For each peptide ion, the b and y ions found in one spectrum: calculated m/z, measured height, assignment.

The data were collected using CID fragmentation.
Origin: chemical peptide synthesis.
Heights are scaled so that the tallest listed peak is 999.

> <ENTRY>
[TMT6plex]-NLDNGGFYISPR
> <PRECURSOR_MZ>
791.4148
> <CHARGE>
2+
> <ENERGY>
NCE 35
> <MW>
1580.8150
272.172   40 y(2), 344.213   170 b(1), 359.204   70 y(3), 448.735   20 y(8)²⁺, 457.297   110 b(2)
472.288   30 y(4), 572.324   949 b(3), 635.351   60 y(5), 686.367   100 b(4), 743.389   60 b(5)
800.410   70 b(6), 839.441   30 y(7), 896.462   110 y(8), 947.478   190 b(7), 1010.505   999 y(9)
1110.542   200 b(8), 1125.532   210 y(10), 1223.626   200 b(9), 1238.616   140 y(11), 1310.658   120 b(10)
1407.711   40 b(11)
END

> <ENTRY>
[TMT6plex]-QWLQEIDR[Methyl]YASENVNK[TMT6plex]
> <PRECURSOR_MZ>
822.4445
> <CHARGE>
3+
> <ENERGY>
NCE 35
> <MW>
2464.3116
358.229   230 b(1), 376.276   190 y(1), 416.740   100 y(5)²⁺, 460.256   30 y(6)²⁺, 490.319   290 y(2)
495.775   20 y(7)²⁺, 544.308   160 b(2), 577.306   50 y(8)²⁺, 589.387   170 y(3), 656.864   130 b(8)²⁺
657.392   390 b(3), 662.365   859 y(9)²⁺, 703.430   370 y(4), 719.878   100 y(10)²⁺, 738.396   130 b(9)²⁺
773.914   220 b(10)²⁺, 776.420   619 y(11)²⁺, 785.451   410 b(4), 832.473   110 y(5), 840.941   320 y(12)²⁺
881.952   440 b(12)²⁺, 904.971   240 y(13)²⁺, 914.493   360 b(5), 919.505   350 y(6), 938.973   180 b(13)²⁺
961.513   380 y(14)²⁺, 988.507   220 b(14)²⁺, 990.542   260 y(7), 1027.577   170 b(6), 1045.529   410 b(15)²⁺
1054.552   999 y(15)²⁺, 1142.604   639 b(7), 1153.605   769 y(8), 1312.721   20 b(8), 1323.722   50 y(9)
1633.854   10 b(11), 1762.896   30 b(12), 1876.939   20 b(13)
END

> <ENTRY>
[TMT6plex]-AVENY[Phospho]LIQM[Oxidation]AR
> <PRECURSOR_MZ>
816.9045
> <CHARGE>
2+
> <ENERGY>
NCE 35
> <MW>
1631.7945
246.156   70 y(2), 301.207   589 b(1), 393.191   120 y(3), 400.276   739 b(2), 521.250   300 y(4)
529.318   729 b(3), 552.749   20 y(8)²⁺, 617.270   20 y(9)²⁺, 634.334   160 y(5), 643.361   190 b(4)
666.805   60 y(10)²⁺, 747.418   220 y(6), 886.391   280 b(5), 990.448   120 y(7), 999.475   549 b(6)
1104.491   549 y(8), 1112.559   999 b(7), 1233.533   90 y(9), 1240.618   669 b(8), 1332.602   480 y(10)
1387.653   130 b(9), 1458.690   270 b(10)
END

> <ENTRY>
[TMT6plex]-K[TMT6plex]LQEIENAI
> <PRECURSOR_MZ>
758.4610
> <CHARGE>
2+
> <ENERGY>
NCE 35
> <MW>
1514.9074
317.182   10 y(3), 479.310   310 b(4)²⁺, 535.852   320 b(5)²⁺, 559.309   20 y(5), 587.428   90 b(1)
600.374   509 b(6)²⁺, 657.395   999 b(7)²⁺, 692.914   819 b(8)²⁺, 700.512   60 b(2), 828.571   50 b(3)
929.494   30 y(8), 957.613   100 b(4), 1070.697   100 b(5), 1199.740   90 b(6), 1313.783   10 b(7)
END

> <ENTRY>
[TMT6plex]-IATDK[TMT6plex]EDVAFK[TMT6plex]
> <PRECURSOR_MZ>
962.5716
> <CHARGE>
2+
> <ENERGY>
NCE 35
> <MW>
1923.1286
343.254   40 b(1), 376.276   180 y(1), 414.291   50 b(2), 515.339   50 b(3), 523.344   200 y(2)
558.837   10 b(6)²⁺, 594.381   190 y(3), 616.350   170 b(7)²⁺, 630.366   430 b(4), 647.892   999 y(7)²⁺
665.885   60 b(8)²⁺, 693.450   759 y(4), 701.403   100 b(9)²⁺, 705.406   40 y(8)²⁺, 755.930   110 y(9)²⁺
774.937   80 b(10)²⁺, 791.448   260 y(10)²⁺, 808.477   180 y(5), 937.519   70 y(6), 987.624   60 b(5)
1116.667   140 b(6), 1231.693   829 b(7), 1294.777   420 y(7), 1330.762   180 b(8), 1401.799   170 b(9)
1409.804   60 y(8), 1510.852   80 y(9), 1548.867   150 b(10), 1581.889   130 y(10)
END

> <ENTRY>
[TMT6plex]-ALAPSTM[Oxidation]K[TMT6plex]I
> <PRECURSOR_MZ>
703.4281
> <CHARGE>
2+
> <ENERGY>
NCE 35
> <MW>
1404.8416
301.207   270 b(1), 414.291   509 b(2), 461.267   40 y(6)²⁺, 485.328   879 b(3), 489.360   90 y(2)
553.328   10 y(8)²⁺, 582.381   20 b(4), 636.395   110 y(3), 637.881   260 b(8)²⁺, 669.413   100 b(5)
737.443   40 y(4), 770.461   30 b(6), 824.475   30 y(5), 917.496   30 b(7), 921.528   999 y(6)
992.565   270 y(7), 1105.649   190 y(8)
END

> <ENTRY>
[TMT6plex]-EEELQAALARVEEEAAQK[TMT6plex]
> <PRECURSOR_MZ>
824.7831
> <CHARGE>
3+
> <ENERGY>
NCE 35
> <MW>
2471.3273
359.213   229 b(1), 376.276   458 y(1), 488.255   333 b(2), 504.334   291 y(2), 575.371   354 y(3)
617.298   708 b(3), 644.857   146 y(9)²⁺, 646.409   687 y(4), 670.872   333 b(10)²⁺, 680.375   166 y(10)²⁺
720.406   146 b(11)²⁺, 730.382   354 b(4), 736.917   125 y(11)²⁺, 772.436   437 y(12)²⁺, 775.451   603 y(5)
784.928   666 b(12)²⁺, 807.954   291 y(13)²⁺, 849.449   812 b(13)²⁺, 858.441   416 b(5), 871.984   291 y(14)²⁺
904.494   583 y(6), 913.970   479 b(14)²⁺, 928.526   874 y(15)²⁺, 929.478   416 b(6), 949.489   500 b(15)²⁺
985.007   458 b(16)²⁺, 993.047   770 y(16)²⁺, 1000.515   479 b(7), 1033.536   270 y(7), 1049.037   812 b(17)²⁺
1057.568   999 y(17)²⁺, 1113.599   333 b(8), 1132.605   333 y(8), 1184.636   146 b(9), 1288.706   21 y(9)
1340.737   42 b(10), 1543.864   21 y(12), 1568.848   62 b(12), 1697.891   42 b(13), 1826.933   42 b(14)
1897.970   21 b(15), 1969.008   21 b(16)
END

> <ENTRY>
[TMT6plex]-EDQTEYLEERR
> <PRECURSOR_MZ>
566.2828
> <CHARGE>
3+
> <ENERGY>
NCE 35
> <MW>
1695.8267
166.114   210 y(2)²⁺, 175.119   380 y(1), 230.635   460 y(3)²⁺, 295.156   30 y(4)²⁺, 331.220   150 y(2)
351.698   60 y(5)²⁺, 359.213   130 b(1), 433.230   999 y(6)²⁺, 460.263   130 y(3), 474.240   869 b(2)
497.751   270 y(7)²⁺, 548.275   759 y(8)²⁺, 589.305   180 y(4), 602.298   310 b(3), 612.304   749 y(9)²⁺
669.818   370 y(10)²⁺, 702.389   270 y(5), 703.346   450 b(4), 761.865   939 b(10)²⁺, 832.389   699 b(5)
865.453   80 y(6), 994.495   30 y(7), 995.452   200 b(6), 1108.536   40 b(7), 1237.579   140 b(8)
1338.628   10 y(10), 1366.621   210 b(9)
END

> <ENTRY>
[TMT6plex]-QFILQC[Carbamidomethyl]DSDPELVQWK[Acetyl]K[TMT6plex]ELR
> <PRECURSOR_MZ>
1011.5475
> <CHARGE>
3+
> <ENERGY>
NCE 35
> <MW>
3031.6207
358.229   40 b(1), 472.808   90 y(5)²⁺, 505.297   80 b(2), 565.848   30 y(6)²⁺, 618.381   120 b(3)
629.877   20 y(7)²⁺, 679.411   20 y(8)²⁺, 731.465   100 b(4), 735.953   90 y(9)²⁺, 774.503   60 y(4)
800.475   40 y(10)²⁺, 849.001   999 y(11)²⁺, 859.524   110 b(5), 906.514   30 y(12)²⁺, 944.609   200 y(5)
950.031   250 y(13)²⁺, 1019.555   20 b(6), 1087.559   60 y(15)²⁺, 1130.069   10 b(16)²⁺, 1130.688   70 y(6)
1134.582   150 b(7), 1151.589   60 y(16)²⁺, 1208.131   110 y(17)²⁺, 1221.614   30 b(8), 1258.747   100 y(7)
1264.673   100 y(18)²⁺, 1308.698   30 b(17)²⁺, 1336.641   589 b(9), 1338.207   360 y(19)²⁺, 1357.815   50 y(8)
1373.220   100 b(18)²⁺, 1429.762   170 b(19)²⁺, 1433.693   20 b(10), 1470.899   20 y(9), 1562.736   20 b(11)
1675.820   10 b(12), 1696.995   50 y(11), 1774.888   20 b(13)
END

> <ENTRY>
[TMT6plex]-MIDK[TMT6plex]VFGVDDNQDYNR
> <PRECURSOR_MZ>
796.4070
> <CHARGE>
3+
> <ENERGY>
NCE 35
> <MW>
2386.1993
289.162   10 y(2), 361.211   120 b(1), 452.225   480 y(3), 473.793   160 b(4)²⁺, 474.295   180 b(2)
523.328   230 b(5)²⁺, 567.252   40 y(4), 589.322   709 b(3), 596.862   360 b(6)²⁺, 625.373   310 b(7)²⁺
674.907   270 b(8)²⁺, 695.311   40 y(5), 732.420   919 b(9)²⁺, 789.934   60 b(10)²⁺, 809.354   490 y(6)
846.955   110 b(11)²⁺, 899.950   839 y(13)²⁺, 910.984   110 b(12)²⁺, 924.381   390 y(7), 946.580   40 b(4)
957.463   70 y(14)²⁺, 968.498   999 b(13)²⁺, 1014.005   170 y(15)²⁺, 1039.408   130 y(8), 1045.648   60 b(5)
1050.030   30 b(14)²⁺, 1107.051   170 b(15)²⁺, 1138.476   40 y(9), 1192.716   40 b(6), 1195.497   140 y(10)
1249.738   20 b(7), 1342.566   110 y(11), 1348.806   40 b(8), 1441.634   20 y(12)
END

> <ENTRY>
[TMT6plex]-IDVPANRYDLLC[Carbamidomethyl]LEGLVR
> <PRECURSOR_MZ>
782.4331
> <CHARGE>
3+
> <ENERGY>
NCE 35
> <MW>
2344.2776
343.254   50 b(1), 343.713   10 y(6)²⁺, 444.293   170 y(4), 458.281   470 b(2), 498.295   70 b(7)²⁺
557.350   190 b(3), 573.336   40 y(5), 579.827   30 b(8)²⁺, 637.341   430 b(9)²⁺, 654.402   20 b(4)
686.420   60 y(6), 693.883   80 b(10)²⁺, 725.440   50 b(5), 750.425   120 b(11)²⁺, 753.909   20 y(12)²⁺
810.930   20 y(13)²⁺, 830.440   120 b(12)²⁺, 839.482   30 b(6), 846.450   140 y(7), 886.982   80 b(13)²⁺
894.975   100 y(15)²⁺, 944.509   999 y(16)²⁺, 951.503   310 b(14)²⁺, 959.534   100 y(8), 980.014   290 b(15)²⁺
1002.023   180 y(17)²⁺, 1036.556   200 b(16)²⁺, 1072.618   380 y(9), 1086.090   160 b(17)²⁺, 1187.645   50 y(10)
1350.709   50 y(11)
END